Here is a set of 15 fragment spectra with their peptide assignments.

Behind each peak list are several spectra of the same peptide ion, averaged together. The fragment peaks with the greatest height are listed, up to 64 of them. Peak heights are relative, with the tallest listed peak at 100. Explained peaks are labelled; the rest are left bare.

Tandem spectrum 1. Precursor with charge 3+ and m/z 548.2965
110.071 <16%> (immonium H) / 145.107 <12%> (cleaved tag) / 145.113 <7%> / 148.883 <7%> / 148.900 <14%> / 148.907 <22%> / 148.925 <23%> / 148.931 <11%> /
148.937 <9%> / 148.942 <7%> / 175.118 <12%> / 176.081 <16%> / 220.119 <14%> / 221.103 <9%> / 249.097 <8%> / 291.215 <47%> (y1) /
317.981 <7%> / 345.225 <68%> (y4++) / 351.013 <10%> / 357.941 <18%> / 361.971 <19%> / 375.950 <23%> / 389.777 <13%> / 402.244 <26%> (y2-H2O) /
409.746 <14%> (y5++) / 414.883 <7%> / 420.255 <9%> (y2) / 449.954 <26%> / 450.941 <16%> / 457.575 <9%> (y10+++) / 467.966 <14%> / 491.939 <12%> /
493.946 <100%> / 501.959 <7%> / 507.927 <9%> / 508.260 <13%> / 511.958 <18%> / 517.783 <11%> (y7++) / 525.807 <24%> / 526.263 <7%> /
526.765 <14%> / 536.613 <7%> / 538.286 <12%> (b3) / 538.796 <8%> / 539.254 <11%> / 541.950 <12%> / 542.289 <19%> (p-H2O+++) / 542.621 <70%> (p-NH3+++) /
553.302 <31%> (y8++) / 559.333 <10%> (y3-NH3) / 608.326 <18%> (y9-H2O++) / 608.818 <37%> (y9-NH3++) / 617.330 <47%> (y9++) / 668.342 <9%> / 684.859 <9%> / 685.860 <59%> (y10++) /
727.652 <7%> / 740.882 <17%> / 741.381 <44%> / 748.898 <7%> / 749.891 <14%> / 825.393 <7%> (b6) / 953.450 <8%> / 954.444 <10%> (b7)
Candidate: [+144.1021]-QHQASEEIREK[+144.1021]
Confidence: almost certain, 99%
Other contenders: none
Monoisotopic mass: 1641.8678 Da

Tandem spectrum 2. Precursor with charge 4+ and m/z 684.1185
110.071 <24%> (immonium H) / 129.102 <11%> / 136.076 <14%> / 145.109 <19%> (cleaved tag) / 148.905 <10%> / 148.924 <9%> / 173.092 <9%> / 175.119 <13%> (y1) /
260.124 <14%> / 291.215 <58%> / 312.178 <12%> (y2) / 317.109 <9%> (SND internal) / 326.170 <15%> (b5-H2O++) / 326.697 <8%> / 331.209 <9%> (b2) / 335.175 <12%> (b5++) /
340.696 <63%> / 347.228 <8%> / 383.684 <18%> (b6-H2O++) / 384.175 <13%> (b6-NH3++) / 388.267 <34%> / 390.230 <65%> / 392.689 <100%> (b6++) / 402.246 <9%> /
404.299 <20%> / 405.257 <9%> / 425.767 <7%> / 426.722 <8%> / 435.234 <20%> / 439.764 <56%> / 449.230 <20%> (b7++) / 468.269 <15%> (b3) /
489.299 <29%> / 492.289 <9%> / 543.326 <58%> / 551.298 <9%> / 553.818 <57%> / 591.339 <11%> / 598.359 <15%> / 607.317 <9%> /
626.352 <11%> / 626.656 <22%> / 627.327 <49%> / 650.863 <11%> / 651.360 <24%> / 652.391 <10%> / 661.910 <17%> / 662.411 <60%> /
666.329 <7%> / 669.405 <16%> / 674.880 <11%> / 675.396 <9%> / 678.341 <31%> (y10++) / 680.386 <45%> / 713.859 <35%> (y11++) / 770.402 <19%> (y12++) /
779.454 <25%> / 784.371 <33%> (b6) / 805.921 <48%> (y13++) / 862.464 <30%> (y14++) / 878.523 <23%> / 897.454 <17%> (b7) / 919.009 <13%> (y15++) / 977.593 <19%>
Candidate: [+144.1021]-SVHSNDIIIALAGNK[+144.1021]NDLEEHR
Confidence: almost certain, 99%
Other contenders: none
Monoisotopic mass: 2732.4449 Da

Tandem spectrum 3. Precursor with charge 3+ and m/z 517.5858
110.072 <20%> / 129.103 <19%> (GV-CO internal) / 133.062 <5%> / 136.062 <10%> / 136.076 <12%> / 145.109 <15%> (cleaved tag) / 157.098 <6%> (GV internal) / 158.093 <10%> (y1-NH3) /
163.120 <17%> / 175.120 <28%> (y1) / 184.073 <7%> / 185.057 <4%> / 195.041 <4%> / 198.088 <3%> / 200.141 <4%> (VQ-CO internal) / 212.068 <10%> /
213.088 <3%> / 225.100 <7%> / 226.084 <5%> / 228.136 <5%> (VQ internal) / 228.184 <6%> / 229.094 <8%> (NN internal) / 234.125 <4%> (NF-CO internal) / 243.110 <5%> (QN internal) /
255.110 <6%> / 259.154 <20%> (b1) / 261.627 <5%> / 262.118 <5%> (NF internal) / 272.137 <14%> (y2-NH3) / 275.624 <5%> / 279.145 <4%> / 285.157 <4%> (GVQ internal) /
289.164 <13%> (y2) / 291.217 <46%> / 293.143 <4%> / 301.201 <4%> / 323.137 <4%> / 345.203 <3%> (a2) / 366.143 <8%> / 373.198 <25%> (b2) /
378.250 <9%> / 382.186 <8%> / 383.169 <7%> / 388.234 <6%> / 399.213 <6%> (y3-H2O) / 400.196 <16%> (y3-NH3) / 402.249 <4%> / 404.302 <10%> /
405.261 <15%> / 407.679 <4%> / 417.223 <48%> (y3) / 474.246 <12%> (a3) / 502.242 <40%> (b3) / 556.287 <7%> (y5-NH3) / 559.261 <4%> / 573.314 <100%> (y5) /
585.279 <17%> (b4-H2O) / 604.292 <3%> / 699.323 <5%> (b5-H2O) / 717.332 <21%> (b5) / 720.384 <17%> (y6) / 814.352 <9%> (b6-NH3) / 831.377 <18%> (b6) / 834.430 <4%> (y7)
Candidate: [+144.1021]-NNETNNFGVQNR
Confidence: almost certain, 99%
Other contenders: none
Monoisotopic mass: 1549.7355 Da

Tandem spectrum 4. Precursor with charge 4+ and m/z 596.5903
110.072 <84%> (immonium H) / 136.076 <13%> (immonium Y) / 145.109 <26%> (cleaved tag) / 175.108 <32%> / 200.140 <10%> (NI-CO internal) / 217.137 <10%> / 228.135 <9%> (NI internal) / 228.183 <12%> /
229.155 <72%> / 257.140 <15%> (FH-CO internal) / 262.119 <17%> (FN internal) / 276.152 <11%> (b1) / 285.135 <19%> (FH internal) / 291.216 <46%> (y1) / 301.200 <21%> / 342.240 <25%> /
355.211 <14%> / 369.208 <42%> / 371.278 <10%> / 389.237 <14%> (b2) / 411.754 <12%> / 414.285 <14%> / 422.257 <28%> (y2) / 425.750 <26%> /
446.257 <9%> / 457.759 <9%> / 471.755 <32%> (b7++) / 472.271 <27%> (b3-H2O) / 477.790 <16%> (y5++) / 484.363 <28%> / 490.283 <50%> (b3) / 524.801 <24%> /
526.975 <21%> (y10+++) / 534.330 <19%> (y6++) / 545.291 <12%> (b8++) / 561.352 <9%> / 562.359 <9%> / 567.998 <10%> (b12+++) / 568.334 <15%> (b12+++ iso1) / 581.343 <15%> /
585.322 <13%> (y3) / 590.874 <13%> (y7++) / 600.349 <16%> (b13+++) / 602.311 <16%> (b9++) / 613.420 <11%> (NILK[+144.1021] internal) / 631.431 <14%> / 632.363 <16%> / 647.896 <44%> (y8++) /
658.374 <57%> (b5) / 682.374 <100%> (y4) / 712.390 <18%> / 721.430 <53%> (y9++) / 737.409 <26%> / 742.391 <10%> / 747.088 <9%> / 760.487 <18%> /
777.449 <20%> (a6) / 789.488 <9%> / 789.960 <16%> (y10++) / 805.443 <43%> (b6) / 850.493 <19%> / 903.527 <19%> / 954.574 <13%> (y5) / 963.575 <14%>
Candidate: [+144.1021]-MLTPAFHFNILK[+144.1021]PYMK[+144.1021]
Confidence: almost certain, 99%
Other contenders: none
Monoisotopic mass: 2382.3322 Da

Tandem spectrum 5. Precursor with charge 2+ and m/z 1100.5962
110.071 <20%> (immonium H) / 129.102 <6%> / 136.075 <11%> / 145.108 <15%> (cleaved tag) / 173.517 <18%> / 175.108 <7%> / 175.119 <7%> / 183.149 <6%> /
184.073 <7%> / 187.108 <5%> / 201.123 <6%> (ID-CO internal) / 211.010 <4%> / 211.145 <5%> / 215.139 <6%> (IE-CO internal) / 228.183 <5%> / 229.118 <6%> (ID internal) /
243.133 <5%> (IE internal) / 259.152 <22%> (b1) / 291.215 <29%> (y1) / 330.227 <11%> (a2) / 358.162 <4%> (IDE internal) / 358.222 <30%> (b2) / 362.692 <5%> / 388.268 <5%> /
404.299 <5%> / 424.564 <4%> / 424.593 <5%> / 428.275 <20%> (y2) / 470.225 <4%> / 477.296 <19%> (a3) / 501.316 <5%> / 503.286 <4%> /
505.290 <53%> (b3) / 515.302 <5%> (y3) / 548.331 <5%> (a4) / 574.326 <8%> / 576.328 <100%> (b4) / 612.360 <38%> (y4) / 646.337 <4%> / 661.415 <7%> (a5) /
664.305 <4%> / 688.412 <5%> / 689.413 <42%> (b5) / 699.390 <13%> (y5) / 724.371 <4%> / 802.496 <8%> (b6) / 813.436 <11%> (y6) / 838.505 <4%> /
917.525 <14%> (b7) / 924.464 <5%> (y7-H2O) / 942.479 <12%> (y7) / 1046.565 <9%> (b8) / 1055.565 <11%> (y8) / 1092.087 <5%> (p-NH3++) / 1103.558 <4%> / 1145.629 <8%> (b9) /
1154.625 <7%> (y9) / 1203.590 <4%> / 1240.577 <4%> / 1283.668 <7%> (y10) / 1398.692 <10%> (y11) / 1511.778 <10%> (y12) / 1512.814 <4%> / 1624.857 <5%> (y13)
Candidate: [+144.1021]-NVFAIIDEVIENSPSHK[+144.1021]
Confidence: almost certain, 99%
Other contenders: none
Monoisotopic mass: 2199.1779 Da

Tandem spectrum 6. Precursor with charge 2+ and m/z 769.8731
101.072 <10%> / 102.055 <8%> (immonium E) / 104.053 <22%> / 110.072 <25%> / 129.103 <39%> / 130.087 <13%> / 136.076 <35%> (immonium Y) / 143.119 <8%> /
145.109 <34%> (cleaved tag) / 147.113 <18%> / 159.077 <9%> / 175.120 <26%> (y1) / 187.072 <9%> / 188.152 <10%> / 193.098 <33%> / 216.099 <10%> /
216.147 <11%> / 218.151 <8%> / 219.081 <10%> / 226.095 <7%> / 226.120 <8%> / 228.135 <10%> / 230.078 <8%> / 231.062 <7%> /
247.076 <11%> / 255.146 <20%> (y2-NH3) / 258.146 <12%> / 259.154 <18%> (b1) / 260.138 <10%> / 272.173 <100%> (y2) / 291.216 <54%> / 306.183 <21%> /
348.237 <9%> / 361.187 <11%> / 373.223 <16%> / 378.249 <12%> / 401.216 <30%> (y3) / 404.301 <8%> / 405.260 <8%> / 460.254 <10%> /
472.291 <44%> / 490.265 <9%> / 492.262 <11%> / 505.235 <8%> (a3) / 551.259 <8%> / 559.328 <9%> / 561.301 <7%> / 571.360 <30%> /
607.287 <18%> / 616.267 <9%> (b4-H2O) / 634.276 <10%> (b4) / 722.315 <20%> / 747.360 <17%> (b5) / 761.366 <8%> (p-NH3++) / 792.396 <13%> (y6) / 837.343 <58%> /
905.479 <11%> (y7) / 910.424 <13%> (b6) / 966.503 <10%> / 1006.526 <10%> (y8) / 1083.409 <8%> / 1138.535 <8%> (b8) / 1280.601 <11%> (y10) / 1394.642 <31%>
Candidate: [+144.1021]-NNC[+57.0215]TLYIDEPR
Confidence: almost certain, 99%
Other contenders: none
Monoisotopic mass: 1537.7317 Da

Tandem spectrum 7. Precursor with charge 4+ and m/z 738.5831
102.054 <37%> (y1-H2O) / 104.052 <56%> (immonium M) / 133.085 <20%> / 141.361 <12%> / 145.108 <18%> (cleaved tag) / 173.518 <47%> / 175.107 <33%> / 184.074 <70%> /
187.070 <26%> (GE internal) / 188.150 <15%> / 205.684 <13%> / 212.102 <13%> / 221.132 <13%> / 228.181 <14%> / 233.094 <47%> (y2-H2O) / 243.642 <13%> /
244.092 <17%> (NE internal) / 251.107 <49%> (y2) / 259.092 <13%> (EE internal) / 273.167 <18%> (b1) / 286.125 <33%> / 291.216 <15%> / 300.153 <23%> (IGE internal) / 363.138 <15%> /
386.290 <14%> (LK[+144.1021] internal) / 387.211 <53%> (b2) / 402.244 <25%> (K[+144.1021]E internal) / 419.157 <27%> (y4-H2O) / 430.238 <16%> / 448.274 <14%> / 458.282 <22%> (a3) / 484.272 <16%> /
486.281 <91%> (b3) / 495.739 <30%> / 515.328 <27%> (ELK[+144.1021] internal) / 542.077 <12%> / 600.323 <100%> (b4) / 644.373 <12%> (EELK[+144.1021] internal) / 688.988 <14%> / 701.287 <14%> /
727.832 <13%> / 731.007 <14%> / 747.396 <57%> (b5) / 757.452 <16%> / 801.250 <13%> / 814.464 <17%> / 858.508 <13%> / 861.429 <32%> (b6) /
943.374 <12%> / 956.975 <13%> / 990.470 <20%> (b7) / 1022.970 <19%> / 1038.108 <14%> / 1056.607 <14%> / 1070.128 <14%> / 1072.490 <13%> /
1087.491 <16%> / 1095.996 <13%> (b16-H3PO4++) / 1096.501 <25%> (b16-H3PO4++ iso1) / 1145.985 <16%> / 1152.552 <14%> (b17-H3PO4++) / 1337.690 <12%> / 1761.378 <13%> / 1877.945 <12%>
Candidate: [+144.1021]-QNVNFNEES[+79.9663]DDEELK[+144.1021]ELIGEMT
Confidence: highly likely, 85%
Other contenders: [+144.1021]-QNVNFNEESDDEELK[+144.1021]ELIGEMT[+79.9663], less likely, 5%
Monoisotopic mass: 2950.3035 Da

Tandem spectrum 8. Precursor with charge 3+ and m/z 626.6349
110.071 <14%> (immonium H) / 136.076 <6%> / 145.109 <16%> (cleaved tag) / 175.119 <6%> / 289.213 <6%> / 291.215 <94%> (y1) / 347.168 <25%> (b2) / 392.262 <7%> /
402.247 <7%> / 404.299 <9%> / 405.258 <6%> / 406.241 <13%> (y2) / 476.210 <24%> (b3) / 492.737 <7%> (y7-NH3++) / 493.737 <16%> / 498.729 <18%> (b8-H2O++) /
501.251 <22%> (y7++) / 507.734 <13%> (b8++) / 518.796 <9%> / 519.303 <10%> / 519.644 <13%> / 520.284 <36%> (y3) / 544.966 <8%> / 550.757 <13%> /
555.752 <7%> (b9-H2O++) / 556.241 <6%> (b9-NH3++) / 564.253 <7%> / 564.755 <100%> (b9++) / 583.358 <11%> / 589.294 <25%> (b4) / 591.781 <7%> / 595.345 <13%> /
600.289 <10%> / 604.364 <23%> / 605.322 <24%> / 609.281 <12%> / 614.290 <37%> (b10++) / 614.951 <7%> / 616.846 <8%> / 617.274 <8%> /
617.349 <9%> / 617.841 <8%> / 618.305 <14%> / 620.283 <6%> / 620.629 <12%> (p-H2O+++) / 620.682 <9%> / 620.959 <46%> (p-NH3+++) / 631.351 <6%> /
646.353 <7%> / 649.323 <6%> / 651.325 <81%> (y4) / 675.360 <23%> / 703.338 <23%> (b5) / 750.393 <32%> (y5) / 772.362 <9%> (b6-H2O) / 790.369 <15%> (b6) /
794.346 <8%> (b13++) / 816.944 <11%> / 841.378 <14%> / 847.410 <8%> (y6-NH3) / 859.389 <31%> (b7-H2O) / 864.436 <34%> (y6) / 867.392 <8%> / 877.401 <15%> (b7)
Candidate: [+144.1021]-SDELNSSHNVMNDK[+144.1021]
Confidence: almost certain, 99%
Other contenders: none
Monoisotopic mass: 1876.8829 Da

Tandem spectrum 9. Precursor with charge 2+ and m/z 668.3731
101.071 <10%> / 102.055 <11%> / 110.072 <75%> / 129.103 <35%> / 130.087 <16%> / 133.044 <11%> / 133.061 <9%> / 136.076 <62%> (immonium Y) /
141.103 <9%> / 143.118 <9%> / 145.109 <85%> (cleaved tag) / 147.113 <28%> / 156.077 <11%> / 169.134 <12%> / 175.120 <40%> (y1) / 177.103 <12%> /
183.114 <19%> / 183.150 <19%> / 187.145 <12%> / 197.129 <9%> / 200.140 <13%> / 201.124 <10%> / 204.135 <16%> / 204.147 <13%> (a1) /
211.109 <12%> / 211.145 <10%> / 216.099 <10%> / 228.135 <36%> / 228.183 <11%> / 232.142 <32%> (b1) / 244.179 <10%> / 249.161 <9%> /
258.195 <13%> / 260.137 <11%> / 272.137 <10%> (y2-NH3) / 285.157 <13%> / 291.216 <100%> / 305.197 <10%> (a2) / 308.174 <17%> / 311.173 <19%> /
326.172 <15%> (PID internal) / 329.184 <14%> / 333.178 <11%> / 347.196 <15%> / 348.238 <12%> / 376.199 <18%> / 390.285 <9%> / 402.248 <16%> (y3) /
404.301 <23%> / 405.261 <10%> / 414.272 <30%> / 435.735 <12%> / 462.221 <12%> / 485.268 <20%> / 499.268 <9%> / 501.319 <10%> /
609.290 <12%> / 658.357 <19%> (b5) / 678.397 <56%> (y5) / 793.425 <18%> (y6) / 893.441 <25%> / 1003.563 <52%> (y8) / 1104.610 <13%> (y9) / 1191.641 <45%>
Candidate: [+144.1021]-STPIDLYLNR
Confidence: almost certain, 99%
Other contenders: none
Monoisotopic mass: 1334.7316 Da

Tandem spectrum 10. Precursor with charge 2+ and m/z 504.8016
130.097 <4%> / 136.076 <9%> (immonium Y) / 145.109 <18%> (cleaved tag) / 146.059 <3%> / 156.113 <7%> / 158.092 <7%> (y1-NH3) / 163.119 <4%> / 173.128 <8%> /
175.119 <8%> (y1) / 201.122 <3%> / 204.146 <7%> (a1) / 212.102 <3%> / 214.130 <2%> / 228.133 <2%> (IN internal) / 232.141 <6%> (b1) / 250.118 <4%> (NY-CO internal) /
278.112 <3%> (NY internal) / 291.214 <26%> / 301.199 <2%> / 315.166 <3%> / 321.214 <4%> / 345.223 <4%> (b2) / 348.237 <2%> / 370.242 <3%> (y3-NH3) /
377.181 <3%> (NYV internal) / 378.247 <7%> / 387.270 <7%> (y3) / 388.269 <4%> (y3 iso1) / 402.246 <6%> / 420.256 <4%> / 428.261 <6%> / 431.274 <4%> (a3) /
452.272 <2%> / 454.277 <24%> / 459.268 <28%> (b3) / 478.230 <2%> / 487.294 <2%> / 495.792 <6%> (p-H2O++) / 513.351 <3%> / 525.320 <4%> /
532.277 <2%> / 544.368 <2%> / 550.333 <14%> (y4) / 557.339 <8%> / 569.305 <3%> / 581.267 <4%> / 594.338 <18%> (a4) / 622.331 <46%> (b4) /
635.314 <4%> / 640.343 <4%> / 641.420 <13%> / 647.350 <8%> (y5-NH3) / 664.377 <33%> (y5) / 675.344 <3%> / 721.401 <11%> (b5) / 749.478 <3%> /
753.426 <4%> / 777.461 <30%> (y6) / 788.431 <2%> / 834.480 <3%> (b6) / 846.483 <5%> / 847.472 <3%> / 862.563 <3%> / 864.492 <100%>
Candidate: [+144.1021]-SINYVIR
Confidence: almost certain, 99%
Other contenders: none
Monoisotopic mass: 1007.5886 Da

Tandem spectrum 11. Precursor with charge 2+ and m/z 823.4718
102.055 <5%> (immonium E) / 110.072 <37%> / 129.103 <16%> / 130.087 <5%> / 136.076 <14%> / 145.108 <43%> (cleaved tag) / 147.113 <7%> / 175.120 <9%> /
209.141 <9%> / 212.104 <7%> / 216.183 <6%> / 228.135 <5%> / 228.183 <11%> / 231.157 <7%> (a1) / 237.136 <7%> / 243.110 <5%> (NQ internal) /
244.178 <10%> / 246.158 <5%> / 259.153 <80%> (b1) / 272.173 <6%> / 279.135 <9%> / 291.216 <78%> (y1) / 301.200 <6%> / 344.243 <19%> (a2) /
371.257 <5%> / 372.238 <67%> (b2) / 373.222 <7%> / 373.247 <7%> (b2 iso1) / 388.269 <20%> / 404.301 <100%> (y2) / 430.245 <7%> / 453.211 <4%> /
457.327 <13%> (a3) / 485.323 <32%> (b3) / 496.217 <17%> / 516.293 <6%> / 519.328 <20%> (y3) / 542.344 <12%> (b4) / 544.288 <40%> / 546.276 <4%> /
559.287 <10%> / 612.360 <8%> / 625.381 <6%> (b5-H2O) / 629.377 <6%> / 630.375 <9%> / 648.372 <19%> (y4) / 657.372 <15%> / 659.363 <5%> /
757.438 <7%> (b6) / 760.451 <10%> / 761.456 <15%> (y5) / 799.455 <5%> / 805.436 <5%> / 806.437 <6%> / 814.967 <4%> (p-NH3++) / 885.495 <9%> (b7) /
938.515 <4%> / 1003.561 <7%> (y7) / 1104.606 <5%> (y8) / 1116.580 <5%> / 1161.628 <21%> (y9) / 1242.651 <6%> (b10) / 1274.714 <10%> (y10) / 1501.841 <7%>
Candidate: [+144.1021]-NILGTNQIEDIK[+144.1021]
Confidence: almost certain, 99%
Other contenders: none
Monoisotopic mass: 1644.9290 Da

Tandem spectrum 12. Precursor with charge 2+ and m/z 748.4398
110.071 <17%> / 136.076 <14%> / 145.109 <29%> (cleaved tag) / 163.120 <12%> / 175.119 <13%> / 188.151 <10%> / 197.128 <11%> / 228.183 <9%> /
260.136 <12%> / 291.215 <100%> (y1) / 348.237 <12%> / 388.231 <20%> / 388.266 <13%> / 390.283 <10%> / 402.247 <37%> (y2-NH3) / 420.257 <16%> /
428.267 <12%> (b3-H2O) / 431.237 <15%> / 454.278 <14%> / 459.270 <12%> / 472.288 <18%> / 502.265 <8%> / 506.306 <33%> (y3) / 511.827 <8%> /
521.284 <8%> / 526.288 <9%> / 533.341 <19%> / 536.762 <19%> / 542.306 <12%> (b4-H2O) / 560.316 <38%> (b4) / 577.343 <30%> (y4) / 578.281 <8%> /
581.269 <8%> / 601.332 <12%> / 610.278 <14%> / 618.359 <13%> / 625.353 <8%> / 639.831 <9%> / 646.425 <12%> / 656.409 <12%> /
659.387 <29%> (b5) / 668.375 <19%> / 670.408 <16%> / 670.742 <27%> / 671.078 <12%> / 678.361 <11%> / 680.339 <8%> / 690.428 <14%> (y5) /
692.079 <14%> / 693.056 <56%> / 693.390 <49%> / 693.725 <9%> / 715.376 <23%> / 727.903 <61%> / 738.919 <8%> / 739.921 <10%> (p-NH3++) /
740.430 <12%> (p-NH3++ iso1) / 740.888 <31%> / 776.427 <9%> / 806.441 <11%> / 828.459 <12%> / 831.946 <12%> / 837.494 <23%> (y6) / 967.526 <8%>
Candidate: [+144.1021]-SLTNVFIASQK[+144.1021]
Confidence: almost certain, 99%
Other contenders: none
Monoisotopic mass: 1494.8650 Da

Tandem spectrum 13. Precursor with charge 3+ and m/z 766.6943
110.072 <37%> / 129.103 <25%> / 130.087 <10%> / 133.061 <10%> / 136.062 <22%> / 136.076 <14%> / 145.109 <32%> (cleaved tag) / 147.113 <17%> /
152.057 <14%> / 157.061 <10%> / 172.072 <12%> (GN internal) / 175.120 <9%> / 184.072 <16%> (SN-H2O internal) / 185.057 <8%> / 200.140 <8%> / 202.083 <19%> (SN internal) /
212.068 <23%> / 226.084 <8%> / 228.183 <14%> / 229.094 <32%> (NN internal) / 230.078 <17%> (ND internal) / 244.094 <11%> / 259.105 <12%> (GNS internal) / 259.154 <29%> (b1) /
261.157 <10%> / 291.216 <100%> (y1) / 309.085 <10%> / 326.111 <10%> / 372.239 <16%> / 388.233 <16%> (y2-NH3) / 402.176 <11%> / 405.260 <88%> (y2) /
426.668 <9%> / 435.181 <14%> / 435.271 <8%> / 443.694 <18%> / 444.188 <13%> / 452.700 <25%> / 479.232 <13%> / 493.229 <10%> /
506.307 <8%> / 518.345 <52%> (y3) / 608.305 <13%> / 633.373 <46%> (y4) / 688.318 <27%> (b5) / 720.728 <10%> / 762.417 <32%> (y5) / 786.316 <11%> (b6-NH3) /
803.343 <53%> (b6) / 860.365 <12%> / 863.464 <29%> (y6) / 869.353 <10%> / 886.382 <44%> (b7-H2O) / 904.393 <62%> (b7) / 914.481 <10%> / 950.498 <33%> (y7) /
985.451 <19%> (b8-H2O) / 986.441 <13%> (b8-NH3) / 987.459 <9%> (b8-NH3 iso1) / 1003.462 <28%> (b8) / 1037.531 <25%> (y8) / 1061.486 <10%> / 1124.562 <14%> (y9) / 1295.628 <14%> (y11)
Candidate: [+144.1021]-NSNNNDTVGNSSSTEDINK[+144.1021]
Confidence: almost certain, 99%
Other contenders: none
Monoisotopic mass: 2297.0611 Da

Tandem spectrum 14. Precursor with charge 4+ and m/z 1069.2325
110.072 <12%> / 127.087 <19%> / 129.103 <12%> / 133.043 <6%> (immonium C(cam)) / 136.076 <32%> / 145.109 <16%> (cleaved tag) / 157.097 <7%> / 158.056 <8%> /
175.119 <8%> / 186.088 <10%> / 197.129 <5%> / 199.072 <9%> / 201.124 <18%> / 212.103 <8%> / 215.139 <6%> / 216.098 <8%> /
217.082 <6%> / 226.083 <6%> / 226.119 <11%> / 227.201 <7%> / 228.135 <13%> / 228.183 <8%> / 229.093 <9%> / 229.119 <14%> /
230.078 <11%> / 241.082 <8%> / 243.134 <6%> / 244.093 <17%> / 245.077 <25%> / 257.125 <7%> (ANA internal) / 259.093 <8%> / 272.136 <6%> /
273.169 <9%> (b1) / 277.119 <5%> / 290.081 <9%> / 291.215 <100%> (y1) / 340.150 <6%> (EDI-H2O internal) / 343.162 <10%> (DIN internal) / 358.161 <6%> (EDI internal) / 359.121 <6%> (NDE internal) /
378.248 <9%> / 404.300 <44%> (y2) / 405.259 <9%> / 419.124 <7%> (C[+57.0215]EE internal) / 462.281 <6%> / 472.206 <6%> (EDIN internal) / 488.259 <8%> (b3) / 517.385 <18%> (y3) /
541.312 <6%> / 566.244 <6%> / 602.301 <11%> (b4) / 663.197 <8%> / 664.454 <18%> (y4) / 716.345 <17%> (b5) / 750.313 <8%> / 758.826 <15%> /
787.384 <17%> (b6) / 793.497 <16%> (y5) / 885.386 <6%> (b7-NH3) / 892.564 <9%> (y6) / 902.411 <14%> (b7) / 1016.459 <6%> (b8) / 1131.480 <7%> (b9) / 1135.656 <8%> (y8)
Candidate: [+144.1021]-QTNNNADNDEANAVDEFC[+57.0215]EEEDIEDINEVEFLIK[+144.1021]
Confidence: highly likely, 90%
Other contenders: none
Monoisotopic mass: 4272.9008 Da

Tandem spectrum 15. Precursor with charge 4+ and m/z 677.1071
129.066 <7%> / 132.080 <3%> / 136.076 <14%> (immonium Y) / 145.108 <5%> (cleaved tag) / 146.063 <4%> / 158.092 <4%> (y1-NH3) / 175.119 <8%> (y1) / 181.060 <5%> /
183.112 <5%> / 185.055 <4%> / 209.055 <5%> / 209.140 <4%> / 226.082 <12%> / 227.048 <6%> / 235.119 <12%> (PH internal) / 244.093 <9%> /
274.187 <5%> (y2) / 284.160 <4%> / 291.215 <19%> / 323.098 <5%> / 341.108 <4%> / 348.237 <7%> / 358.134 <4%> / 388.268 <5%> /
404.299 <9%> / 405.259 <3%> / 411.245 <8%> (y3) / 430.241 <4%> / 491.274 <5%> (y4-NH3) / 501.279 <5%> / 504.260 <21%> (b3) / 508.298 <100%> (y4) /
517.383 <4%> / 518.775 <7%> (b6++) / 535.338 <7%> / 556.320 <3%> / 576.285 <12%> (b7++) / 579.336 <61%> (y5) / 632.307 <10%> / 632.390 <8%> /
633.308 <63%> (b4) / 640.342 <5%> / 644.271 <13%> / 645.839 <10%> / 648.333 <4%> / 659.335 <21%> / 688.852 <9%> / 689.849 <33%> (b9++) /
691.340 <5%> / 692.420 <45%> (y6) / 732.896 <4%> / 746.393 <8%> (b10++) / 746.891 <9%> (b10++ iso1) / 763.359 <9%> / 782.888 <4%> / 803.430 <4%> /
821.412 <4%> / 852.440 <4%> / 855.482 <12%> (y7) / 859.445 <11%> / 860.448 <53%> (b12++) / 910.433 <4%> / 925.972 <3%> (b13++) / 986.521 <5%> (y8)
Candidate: [+144.1021]-MLDEMK[+144.1021]DNLLLDMYLAPHVR
Confidence: almost certain, 99%
Other contenders: none
Monoisotopic mass: 2704.3994 Da

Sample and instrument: The biological material was derived from Plasmodium falciparum. Peptide fragmentation: HCD.